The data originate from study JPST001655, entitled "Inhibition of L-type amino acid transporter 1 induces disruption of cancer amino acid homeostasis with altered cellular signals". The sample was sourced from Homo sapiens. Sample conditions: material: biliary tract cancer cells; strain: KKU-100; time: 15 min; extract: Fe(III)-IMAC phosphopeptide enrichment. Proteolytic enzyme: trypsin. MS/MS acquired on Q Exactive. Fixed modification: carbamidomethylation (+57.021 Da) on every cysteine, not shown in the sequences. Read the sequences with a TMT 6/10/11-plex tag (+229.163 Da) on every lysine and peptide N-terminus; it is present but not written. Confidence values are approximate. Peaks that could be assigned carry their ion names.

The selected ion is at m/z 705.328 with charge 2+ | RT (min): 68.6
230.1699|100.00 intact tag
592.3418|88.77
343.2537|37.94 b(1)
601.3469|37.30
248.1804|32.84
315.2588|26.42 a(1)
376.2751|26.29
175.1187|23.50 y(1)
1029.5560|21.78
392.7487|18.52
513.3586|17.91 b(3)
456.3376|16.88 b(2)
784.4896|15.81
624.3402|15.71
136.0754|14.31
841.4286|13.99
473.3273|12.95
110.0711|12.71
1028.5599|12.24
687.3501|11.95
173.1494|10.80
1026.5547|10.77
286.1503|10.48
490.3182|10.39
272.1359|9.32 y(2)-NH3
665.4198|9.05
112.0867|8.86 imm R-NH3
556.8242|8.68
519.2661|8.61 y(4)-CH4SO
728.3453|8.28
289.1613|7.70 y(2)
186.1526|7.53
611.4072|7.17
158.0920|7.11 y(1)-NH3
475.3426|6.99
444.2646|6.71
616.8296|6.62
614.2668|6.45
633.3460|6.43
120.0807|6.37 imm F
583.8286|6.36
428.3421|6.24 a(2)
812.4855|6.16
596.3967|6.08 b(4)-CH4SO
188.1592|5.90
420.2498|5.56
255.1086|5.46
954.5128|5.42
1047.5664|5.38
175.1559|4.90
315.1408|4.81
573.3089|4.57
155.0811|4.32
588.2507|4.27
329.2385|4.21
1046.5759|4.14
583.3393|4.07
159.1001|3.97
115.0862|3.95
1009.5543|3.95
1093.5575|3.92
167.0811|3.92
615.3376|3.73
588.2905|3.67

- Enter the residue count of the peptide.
  It contains 9 residues.

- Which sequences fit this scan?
  LLGM(ox)S(ph)FM(ox)NR
ID confidence: confident